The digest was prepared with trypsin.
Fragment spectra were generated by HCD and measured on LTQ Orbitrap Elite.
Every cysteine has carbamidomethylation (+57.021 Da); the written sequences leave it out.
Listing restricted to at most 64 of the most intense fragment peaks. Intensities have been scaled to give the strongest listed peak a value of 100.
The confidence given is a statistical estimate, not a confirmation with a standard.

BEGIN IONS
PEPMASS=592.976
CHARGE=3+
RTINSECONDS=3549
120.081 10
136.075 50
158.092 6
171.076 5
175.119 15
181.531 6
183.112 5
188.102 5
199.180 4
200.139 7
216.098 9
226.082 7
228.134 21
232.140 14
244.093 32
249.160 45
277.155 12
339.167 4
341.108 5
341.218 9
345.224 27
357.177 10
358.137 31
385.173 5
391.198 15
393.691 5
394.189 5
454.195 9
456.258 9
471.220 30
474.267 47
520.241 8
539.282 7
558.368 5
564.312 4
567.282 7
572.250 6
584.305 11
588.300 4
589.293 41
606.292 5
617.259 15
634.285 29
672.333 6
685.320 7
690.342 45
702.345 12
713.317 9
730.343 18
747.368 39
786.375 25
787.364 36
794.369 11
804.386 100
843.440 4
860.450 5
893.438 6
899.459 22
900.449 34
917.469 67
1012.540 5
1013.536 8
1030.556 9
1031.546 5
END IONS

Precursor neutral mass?
Neutral mass: 1775.906 Da; formula: (m/z − 1.00728) × 3.

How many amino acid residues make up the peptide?
15 residues in total.

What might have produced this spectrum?
YINENLIINTDELGR (confidence 99%)

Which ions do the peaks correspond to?
  804.39 y7+
  917.47 y8+
  136.08 immonium Y
  474.27 y4+
  249.16 a2+
  690.34 y6+
  589.29 y5+
  747.37 b6+
  787.36 y7-NH3+
  900.45 y8-NH3+
  244.09 int(NE)
  358.14 int(NEN)
  471.22 int(INEN)
  634.29 b5+
  345.22 y3+
  786.38 y7-H2O+
  899.46 y8-H2O+
  228.13 int(IN)
  730.34 b6-NH3+
  617.26 b5-NH3+
  391.20 b3+
  175.12 y1+
  232.14 y2+
  277.16 b2+
  357.18 int(INE)
  216.10 int(NT)
  1030.56 y9+
  456.26 y4-H2O+
  341.22 int(NLI)
  1013.54 y9-NH3+
  520.24 b4+
  200.14 int(IN-CO)
  226.08 int(NE-H2O)
  672.33 y6-H2O+
  158.09 y1-NH3+
  188.10 int(NT-CO)
  860.45 b7+
  606.29 a5+
  1012.54 y9-H2O+
  393.69 y7-H2O++
  339.17 int(INE-H2O)